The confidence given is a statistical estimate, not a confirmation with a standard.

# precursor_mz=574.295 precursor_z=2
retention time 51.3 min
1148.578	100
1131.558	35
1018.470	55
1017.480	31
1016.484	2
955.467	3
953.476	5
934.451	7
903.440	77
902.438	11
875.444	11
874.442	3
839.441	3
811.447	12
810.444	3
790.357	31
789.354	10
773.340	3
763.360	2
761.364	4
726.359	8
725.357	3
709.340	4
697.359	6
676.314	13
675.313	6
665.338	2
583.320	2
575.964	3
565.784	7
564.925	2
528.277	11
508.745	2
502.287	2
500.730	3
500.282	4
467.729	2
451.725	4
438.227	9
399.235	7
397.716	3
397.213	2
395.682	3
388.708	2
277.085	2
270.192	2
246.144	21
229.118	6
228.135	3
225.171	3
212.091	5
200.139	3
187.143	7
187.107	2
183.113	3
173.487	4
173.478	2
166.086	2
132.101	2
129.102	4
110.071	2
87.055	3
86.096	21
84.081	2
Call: RLEEM(+15.99)NINI
Match confidence: 99%
Other candidates: none in contention
Monoisotopic mass: 1146.5703 Da; Explained intensity: 22%; From protein: Pericentrin (PCNT, O95613); Protein positions: 1566-1574; Measured neutral mass: 1146.575 Da; Residues the ladder does not order: R1-L2
What each peak is: 132.101 y1; 246.144 y2; 270.192 b2; 399.235 b3; 528.277 b4; 675.313 b5; 789.354 b6; 902.438 b7; 451.725 b7++; 1016.484 b8; 508.745 b8++; 228.135 y2-H2O; 229.118 y2-NH3; 725.357 b6-CH4SO; 500.282 a4; 761.364 a6; 874.442 a7; 565.784 parent-NH3++; 86.096 immonium L/I; 87.055 immonium N

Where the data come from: The specimen is from Homo sapiens. Conditions of this sample: run type: fraction series; strain: SK-N-MC expressing HLA-A*02:01; material: cells; health: Ewing sarcoma; treatment: untreated; extract: HLA class I peptides (bb7.2 immunoprecipitation); fraction: 3. No protease step here; the peptides were measured undigested. The instrument used was Orbitrap Fusion.